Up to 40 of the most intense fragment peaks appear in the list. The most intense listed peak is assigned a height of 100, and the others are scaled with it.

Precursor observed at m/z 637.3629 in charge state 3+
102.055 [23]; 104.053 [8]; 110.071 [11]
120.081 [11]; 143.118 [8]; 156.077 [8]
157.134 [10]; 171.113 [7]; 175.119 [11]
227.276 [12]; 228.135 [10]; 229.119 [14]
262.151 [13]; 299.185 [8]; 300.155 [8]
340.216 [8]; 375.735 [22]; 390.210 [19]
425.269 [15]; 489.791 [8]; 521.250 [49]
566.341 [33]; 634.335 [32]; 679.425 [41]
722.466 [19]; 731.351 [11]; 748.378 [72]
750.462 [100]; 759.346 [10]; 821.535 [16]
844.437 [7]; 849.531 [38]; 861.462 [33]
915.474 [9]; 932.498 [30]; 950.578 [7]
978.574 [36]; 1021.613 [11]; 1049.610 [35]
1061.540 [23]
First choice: [+43.0058]-VRPGILAVEALNLMQSR
How sure: strong
Lower-ranked matches: none found
Mods: carbamylation on the N-terminus
Chemical formula: C82H144N26O24S
Theoretical neutral mass: 1909.0568 Da
Explained intensity: 93%
Cleavages seen: 13 of 16
Neutral mass: 1909.067 Da
Residues whose order the peaks leave open: V1-R2, P3-I5
Fragment matches:
102.055 [23] [E immonium]; 104.053 [8] [M immonium]; 110.071 [11] [unassigned]
120.081 [11] [unassigned]; 143.118 [8] [int GI-CO]; 156.077 [8] [unassigned]
157.134 [10] [unassigned]; 171.113 [7] [int GI]; 175.119 [11] [y1]
227.276 [12] [unassigned]; 228.135 [10] [int LN]; 229.119 [14] [int VE]
262.151 [13] [y2]; 299.185 [8] [b2]; 300.155 [8] [int AVE]
340.216 [8] [b6^2]; 375.735 [22] [b7^2]; 390.210 [19] [y3]
425.269 [15] [b8^2]; 489.791 [8] [b9^2]; 521.250 [49] [y4]
566.341 [33] [b5]; 634.335 [32] [y5]; 679.425 [41] [b6]
722.466 [19] [a7]; 731.351 [11] [y6-NH3]; 748.378 [72] [y6]
750.462 [100] [b7]; 759.346 [10] [unassigned]; 821.535 [16] [a8]
844.437 [7] [y7-NH3]; 849.531 [38] [b8]; 861.462 [33] [y7]
915.474 [9] [y8-NH3]; 932.498 [30] [y8]; 950.578 [7] [a9]
978.574 [36] [b9]; 1021.613 [11] [a10]; 1049.610 [35] [b10]
1061.540 [23] [y9]

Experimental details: Enzyme used for proteolysis: trypsin. Peptides were fragmented with HCD.